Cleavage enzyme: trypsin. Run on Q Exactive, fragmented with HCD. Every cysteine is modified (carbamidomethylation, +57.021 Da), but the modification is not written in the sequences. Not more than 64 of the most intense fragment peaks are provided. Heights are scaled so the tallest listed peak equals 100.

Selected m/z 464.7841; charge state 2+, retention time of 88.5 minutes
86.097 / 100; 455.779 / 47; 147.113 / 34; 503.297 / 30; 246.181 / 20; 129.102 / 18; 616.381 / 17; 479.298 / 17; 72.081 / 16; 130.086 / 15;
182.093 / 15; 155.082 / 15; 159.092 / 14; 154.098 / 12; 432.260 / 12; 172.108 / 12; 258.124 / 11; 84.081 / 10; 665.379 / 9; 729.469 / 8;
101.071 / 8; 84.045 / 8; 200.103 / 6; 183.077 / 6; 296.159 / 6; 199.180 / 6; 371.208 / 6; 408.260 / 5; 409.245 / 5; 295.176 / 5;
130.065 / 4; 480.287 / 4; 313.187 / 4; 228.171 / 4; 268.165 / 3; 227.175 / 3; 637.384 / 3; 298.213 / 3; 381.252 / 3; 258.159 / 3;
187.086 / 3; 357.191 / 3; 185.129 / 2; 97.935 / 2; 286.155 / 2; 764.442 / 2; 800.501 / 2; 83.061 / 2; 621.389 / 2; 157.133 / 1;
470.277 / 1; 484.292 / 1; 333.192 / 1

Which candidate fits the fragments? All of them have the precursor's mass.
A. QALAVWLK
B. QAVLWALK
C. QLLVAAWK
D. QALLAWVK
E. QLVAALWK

Which one? D, QALLAWVK. Matched b and y ions by option: 6 for A, 4 for B, 3 for C, 9 for D and 3 for E.

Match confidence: firm
Peaks accounted for: 72.08 (immonium V), 84.05 (immonium Q-NH3), 84.08 (immonium K-NH3), 86.10 (immonium L/I), 101.07 (a1), 129.10 (y1-H2O), 130.09 (y1-NH3), 147.11 (y1), 157.13 (AL-CO internal), 159.09 (immonium W), 172.11 (a2), 182.09 (b2-H2O), 183.08 (b2-NH3), 185.13 (AL internal), 199.18 (LL-CO internal), 200.10 (b2), 227.18 (LL internal), 228.17 (y2-H2O), 246.18 (y2), 258.12 (AW internal), 258.16 (WV-CO internal), 286.16 (WV internal), 295.18 (b3-H2O), 296.16 (b3-NH3), 298.21 (ALL internal), 313.19 (b3), 357.19 (AWV internal), 371.21 (LAW internal), 408.26 (b4-H2O), 409.25 (b4-NH3), 432.26 (y3), 455.78 (precursor-H2O^2+), 470.28 (LAWV internal), 479.30 (b5-H2O), 484.29 (LLAW internal), 503.30 (y4), 616.38 (y5), 665.38 (b6-H2O), 729.47 (y6), 764.44 (b7-H2O), 800.50 (y7)